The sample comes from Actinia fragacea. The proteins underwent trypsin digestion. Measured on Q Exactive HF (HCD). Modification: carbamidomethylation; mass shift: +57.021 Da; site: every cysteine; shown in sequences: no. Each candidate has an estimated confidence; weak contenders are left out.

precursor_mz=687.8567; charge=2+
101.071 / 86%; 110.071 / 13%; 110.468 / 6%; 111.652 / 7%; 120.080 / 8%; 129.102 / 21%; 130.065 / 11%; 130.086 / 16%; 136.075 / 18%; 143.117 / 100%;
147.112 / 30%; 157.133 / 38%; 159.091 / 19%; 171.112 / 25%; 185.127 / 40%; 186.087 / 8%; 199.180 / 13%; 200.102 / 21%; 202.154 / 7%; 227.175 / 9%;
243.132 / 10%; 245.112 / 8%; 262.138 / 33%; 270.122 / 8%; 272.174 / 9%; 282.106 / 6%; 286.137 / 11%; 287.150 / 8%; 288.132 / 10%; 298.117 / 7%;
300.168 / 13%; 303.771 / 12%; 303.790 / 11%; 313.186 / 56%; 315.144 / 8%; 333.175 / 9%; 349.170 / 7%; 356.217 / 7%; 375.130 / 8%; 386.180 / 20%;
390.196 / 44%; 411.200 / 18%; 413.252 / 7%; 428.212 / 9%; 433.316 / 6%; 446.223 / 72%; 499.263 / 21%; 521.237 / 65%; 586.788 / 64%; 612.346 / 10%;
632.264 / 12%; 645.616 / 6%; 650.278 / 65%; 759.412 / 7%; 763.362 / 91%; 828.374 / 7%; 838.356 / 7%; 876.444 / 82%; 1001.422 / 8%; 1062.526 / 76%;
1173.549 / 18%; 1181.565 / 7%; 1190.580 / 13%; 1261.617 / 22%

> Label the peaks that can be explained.
y1 at 147.112, y2 at 262.138, y3 at 333.175, y4 at 390.196, y5 at 521.237, y6 at 650.278, y7 at 763.362, y8 at 876.444, y9 at 1062.526, y10 at 1190.580, y11 at 1261.617, b2 at 185.127, b3 at 313.186, b4 at 499.263, b5 at 612.346, y1-H2O at 129.102, y1-NH3 at 130.086, y2-NH3 at 245.112, y6-H2O at 632.264, y10-NH3 at 1173.549, y10-H2O^2 at 586.788, a2 at 157.133, internal-LL-CO at 199.180, internal-AQ at 200.102, internal-LL at 227.175, internal-LE at 243.132, internal-WL-CO at 272.174, internal-QW-CO at 287.150, internal-WL at 300.168, internal-QW at 315.144, internal-LLE at 356.217, internal-MGAD at 375.130, internal-AQW at 386.180, internal-WLL at 413.252, immonium Q at 101.071, immonium W at 159.091

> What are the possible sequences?
IAQWLLEMGADK (0.99)

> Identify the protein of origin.
Myotrophin-like (LOC116307112, A0A6P8J7P5, Actinia tenebrosa), residues 82 to 93.

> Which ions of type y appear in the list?
y1, y2, y3, y4, y5, y6, y7, y8, y9, y10 and y11.

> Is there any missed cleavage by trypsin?
None.